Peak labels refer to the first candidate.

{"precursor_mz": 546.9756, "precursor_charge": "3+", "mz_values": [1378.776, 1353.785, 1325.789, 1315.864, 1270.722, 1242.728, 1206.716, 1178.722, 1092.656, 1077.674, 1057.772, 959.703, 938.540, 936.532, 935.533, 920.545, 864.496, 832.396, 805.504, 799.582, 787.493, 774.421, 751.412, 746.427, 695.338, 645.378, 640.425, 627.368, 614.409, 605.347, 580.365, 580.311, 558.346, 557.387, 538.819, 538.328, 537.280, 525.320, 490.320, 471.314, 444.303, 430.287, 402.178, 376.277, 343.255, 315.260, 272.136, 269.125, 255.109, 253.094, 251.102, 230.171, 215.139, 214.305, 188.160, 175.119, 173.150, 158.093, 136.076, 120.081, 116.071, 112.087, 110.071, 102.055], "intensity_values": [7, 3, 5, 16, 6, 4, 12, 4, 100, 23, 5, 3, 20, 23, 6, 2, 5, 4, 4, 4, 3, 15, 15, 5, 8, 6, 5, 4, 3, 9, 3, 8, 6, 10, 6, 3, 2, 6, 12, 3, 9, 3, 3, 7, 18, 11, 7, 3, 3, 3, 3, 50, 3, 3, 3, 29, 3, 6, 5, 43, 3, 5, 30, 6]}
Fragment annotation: [(376.277, "y1"), (490.320, "y2"), (605.347, "y3"), (343.255, "b1"), (430.287, "b2"), (558.346, "b3"), (645.378, "b4"), (774.421, "b5"), (627.368, "b4-18"), (315.260, "a1"), (746.427, "a5"), (102.055, "E immonium"), (120.081, "F immonium"), (230.171, "cleaved tag")]
Potential peptides:
  (tmt)-ISQSELFDNK(tmt) | 99%
Mods: a TMT 6/10/11-plex tag on the N-terminus and a TMT 6/10/11-plex tag on K10; Chemical formula: C67[13C]8H121N15[15N]2O23; Calculated monoisotopic mass: 1637.9030 Da; Intensity explained: 30%; Cleavages seen: 8 of 9; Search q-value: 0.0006; From protein: Disks large-associated protein 5 (DLGAP5, Q15398); Protein positions: 786-795; Observed mass: 1637.905 Da; Residues whose order the peaks leave open: L6-F7

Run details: Derived from Homo sapiens. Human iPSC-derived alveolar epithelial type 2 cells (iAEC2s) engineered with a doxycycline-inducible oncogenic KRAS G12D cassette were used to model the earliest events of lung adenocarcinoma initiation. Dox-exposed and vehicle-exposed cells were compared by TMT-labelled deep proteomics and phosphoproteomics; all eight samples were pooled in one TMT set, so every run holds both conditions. Sample details: strain: iPSC line with NKX2-1 GFP and SFTPC tdTomato reporters; material: iPSC-derived alveolar epithelial type 2 cells; genotype: doxycycline-inducible KRAS G12D in AAVS1; extract: whole proteome; tmt mix: doxycycline vs vehicle. Protease for the digest: trypsin. Instrument = Q Exactive HF-X. Processing: isotope clusters collapsed and converted to charge 1; other peaks left as measured.